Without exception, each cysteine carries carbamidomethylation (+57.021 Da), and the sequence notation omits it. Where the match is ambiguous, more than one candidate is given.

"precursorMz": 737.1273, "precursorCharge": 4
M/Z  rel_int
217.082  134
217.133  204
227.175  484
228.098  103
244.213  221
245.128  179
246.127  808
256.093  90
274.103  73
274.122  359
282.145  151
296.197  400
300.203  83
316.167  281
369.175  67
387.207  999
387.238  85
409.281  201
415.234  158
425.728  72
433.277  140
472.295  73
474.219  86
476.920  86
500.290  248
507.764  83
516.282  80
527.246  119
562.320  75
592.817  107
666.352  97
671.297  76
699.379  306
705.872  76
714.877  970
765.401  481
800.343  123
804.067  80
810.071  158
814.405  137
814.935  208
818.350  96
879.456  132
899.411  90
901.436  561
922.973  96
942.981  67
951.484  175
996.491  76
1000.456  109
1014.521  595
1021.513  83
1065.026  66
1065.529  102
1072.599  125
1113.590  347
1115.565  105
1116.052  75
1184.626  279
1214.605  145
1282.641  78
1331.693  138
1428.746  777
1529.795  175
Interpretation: LICIPTTSGTGSEVTPFAVISDHETGKK
ID confidence: 99%
Calculated monoisotopic mass: 2944.4852 Da; Order taken from the database: P5-T10, T25-K28
Fragment ions: internal SE = 217.082 | internal PF-CO = 217.133 | b2+ = 227.175 | internal PF = 245.128 | internal IC-CO = 246.127 | internal GSE-H2O = 256.093 | internal GSE = 274.103 | internal IC = 274.122 | internal PFA = 316.167 | b3+ = 387.207 | internal PFAV = 415.234 | y4+ = 433.277 | a4+ = 472.295 | y13+++ = 476.920 | b4+ = 500.290 | y9++ = 507.764 | y5+ = 562.320 | y11++ = 592.817 | y12++ = 666.352 | y6+ = 699.379 | y13-H2O++ = 705.872 | y13++ = 714.877 | y14++ = 765.401 | y7+ = 814.405 | y15++ = 814.935 | y16++ = 879.456 | y8+ = 901.436 | y17++ = 922.973 | y18++ = 951.484 | y9+ = 1014.521 | y20-H2O++ = 1021.513 | y21-H2O++ = 1065.026 | y21-NH3++ = 1065.529 | y10+ = 1113.590 | y22-NH3++ = 1116.052 | y11+ = 1184.626 | y24-H2O++ = 1214.605 | y12+ = 1331.693 | y13+ = 1428.746 | y14+ = 1529.795

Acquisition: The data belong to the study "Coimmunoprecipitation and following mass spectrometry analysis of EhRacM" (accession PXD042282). Derived from Entamoeba histolytica HM-1:IMSS. Proteolytic enzyme: trypsin. The instrument was Orbitrap Fusion Lumos.